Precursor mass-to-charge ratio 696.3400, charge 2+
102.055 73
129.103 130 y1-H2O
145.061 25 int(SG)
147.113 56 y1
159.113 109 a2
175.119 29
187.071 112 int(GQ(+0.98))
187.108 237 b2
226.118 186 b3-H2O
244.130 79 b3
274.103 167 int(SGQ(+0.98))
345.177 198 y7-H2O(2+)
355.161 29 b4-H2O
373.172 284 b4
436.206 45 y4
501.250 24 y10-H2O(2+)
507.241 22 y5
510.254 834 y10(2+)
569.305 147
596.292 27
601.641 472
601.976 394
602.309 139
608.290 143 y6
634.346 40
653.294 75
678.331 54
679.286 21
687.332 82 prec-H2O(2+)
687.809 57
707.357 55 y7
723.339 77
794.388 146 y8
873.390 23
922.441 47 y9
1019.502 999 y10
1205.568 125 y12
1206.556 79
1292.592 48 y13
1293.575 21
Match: VSGQ(+0.98)PQSVTASSDK (prob. 99%)
PTMs: deamidation on Q4; Chemical formula: C56H94N16O25; Organism: Homo sapiens

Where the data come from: The biological material was derived from Homo sapiens. Which fragmentation method? HCD.